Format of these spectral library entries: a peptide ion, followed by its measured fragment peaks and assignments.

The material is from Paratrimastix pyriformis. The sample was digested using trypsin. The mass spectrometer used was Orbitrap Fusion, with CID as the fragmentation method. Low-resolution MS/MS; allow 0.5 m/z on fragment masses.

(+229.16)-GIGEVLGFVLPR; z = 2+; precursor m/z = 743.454
711.41[100]
1086.66[36] <y10>
1330.86[35]
1214.80[26] <b10>
1101.64[26] <b9>
1332.01[24]
855.47[23] <b7>
586.28[22] <b4>
900.49[21] <y8>
685.35[21] <b5>
734.37[18] <precursor-18^2+>
1002.55[18] <b8>
731.83[16]
798.50[16] <b6>
801.47[14] <y7>
473.24[14]
612.35[13]
1256.91[13]
1329.75[13]
287.25[13] <b1>
688.33[12] <y6>
878.25[12]
400.14[10] <b2>
372.28[10] <a2>
821.13[9]
1199.80[9] <y11>
722.28[9]
1328.71[8]
821.88[8]
690.40[8]
255.08[8] <y2-17>
1327.81[8]
730.37[8]
580.18[8]
1029.75[7]
230.15[7]
725.32[7]
686.51[7] <b5 isotope>
376.28[7]
605.43[6]
474.26[6]
645.26[6]
726.62[5]
657.23[5]
881.30[5]
558.22[5] <a4>
716.90[5]
728.43[4]
272.27[4] <y2>
675.98[4]
684.39[4]
505.08[4]
802.44[4] <y7 isotope>
844.79[4]
1312.09[4]
735.92[4]
1003.27[4]
704.23[4]
729.57[4]
874.42[4]
712.88[3]
385.24[3] <y3>
428.33[3]
811.25[3]
974.61[3]
687.35[3]
1073.78[3]
880.35[3]
905.22[3]
1215.45[3]
703.31[3]
606.27[3]
721.28[3]
733.07[3]
662.16[3]
717.57[3]
457.13[3]
765.14[3]
815.72[3]
689.17[3] <y6 isotope>
644.39[3]
709.39[3]
591.64[3]
659.93[3]
901.12[3]
672.07[3]
632.28[3]
1313.89[3]
489.37[3]
667.37[3] <b5-18>
718.62[3]
708.31[3]
490.51[3]
368.22[3] <y3-17>
1000.42[3]
665.95[3]
791.86[2]
523.38[2]
881.92[2]
432.17[2]
Confidence: 0.99

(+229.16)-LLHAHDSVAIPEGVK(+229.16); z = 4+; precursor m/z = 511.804
644.15[100] <b10^2+>
379.93[72] <y5^2+>
587.54[18] <b9^2+>
376.35[17] <y1>
557.28[14] <b14^3+>
532.38[8] <y3>
785.47[8] <b13^2+>
371.02[7]
757.15[6] <b12^2+>
524.22[6]
786.38[5]
462.25[4]
630.11[4]
227.21[4]
475.36[3] <y2>
643.25[3]
758.41[3] <y5>
284.21[3]
551.63[3]
506.04[2]
661.35[2] <y4>
547.68[2]
377.37[2] <y1 isotope>
483.41[2]
429.84[2]
266.86[2]
533.41[2] <y3 isotope>
569.27[1]
495.92[1]
548.31[1]
502.21[1]
383.19[1]
382.20[1]
Confidence: 0.99

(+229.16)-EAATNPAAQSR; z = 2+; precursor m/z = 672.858
716.30[100] <b5>
663.83[85] <precursor-18^2+>
986.55[82] <y10>
1189.73[67]
359.23[65] <b1>
629.27[63] <y6>
650.77[47]
430.28[47] <b2>
1190.67[46]
915.52[43] <y9>
884.62[41] <b7>
501.26[35] <b3>
844.40[35] <y8>
955.40[34] <b8>
743.41[33] <y7>
602.37[25] <b4>
664.53[24]
1115.64[24]
1188.69[23]
651.54[23]
230.27[23]
625.25[21]
698.22[20]
331.32[19] <a1>
407.24[17]
654.83[16]
442.70[16]
641.19[14]
1186.84[14]
1083.66[14] <b9>
612.37[13] <y6-17>
519.64[12]
660.69[11]
1187.63[11]
402.28[11] <a2>
1191.52[11]
619.15[10]
1170.88[10]
652.28[10]
584.07[10]
489.79[9]
640.23[9]
444.25[9] <y4-17>
987.74[9] <y10 isotope>
558.25[9]
856.61[9]
688.32[9]
576.70[8]
726.16[8]
916.65[8] <y9 isotope>
855.80[8]
603.53[8] <b4 isotope>
921.78[8]
1173.08[8]
427.27[7]
652.95[7]
518.70[7]
349.77[7]
461.34[7] <y4>
634.46[6]
813.48[6] <b6>
642.09[6]
559.27[6]
717.15[6] <b5 isotope>
295.27[5]
956.02[5]
1097.74[5]
653.56[5]
368.16[5]
658.46[5]
845.29[5] <y8 isotope>
1101.50[5]
632.48[5]
390.49[5]
886.25[5]
508.80[4]
403.21[4]
698.99[4]
1171.52[4]
867.31[4]
433.96[4]
473.26[4] <a3>
595.33[4]
666.85[4]
606.46[4]
532.59[4]
744.36[4] <y7 isotope>
592.22[4]
360.18[4] <b1 isotope>
656.20[4]
650.09[4]
408.37[4]
712.29[4]
1039.51[4]
617.58[4]
393.10[4]
509.48[3]
597.16[3]
585.71[3]
355.27[3]
Confidence: 0.99

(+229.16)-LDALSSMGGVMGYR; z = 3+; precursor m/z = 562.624
580.85[100] <b10^2+>
739.31[93] <y7>
395.23[83] <y3>
646.32[80] <b11^2+>
502.83[68] <b8^2+>
550.60[60]
526.20[59] <y4>
531.30[50] <b9^2+>
465.31[50] <b7-18^2+>
682.32[48] <y6>
479.59[40] <y9^2+>
798.49[32] <b6-18>
816.46[26] <b6>
338.26[26] <y2>
674.69[25] <b12^2+>
642.28[24] <b4>
553.82[22]
399.82[20]
740.37[17] <y7 isotope>
390.79[14]
527.12[13] <y4 isotope>
474.27[13] <b7^2+>
729.38[13] <b5>
675.33[12]
625.19[12] <y5>
756.25[11] <b13^2+>
522.75[11]
545.22[10]
396.21[10] <y3 isotope>
1061.47[10] <b9>
551.65[9]
435.70[7] <y8^2+>
490.68[7]
444.86[7]
536.05[7]
534.96[6]
529.43[6]
947.41[6] <b7>
533.56[6]
519.19[6]
571.43[6]
683.45[6] <y6 isotope>
441.19[6]
556.67[6]
521.62[5]
665.85[5]
870.46[5]
659.92[5]
730.22[5] <b5 isotope>
645.45[5]
539.12[5]
321.65[5]
458.29[5] <b2>
457.25[5]
175.11[5] <y1>
508.71[5]
444.25[5]
460.50[5]
456.49[5]
643.31[5] <b4 isotope>
541.15[5]
513.44[4]
547.85[4]
481.98[4]
471.30[4]
370.22[4] <y7^2+>
647.53[4]
537.97[4]
527.89[4]
414.52[4]
768.06[4]
555.88[4]
411.05[4]
509.45[4]
420.35[4]
219.17[4]
363.16[4]
440.12[4]
497.04[4]
711.66[4]
543.98[4]
475.12[4]
653.79[4]
817.49[4] <b6 isotope>
549.78[4]
422.06[4]
500.96[3]
581.94[3]
447.33[3]
525.15[3]
337.33[3]
376.35[3]
671.03[3]
406.90[3]
548.79[3]
1062.35[3] <b9 isotope>
741.33[3]
488.58[3]
542.18[3]
756.99[3]
Confidence: 0.99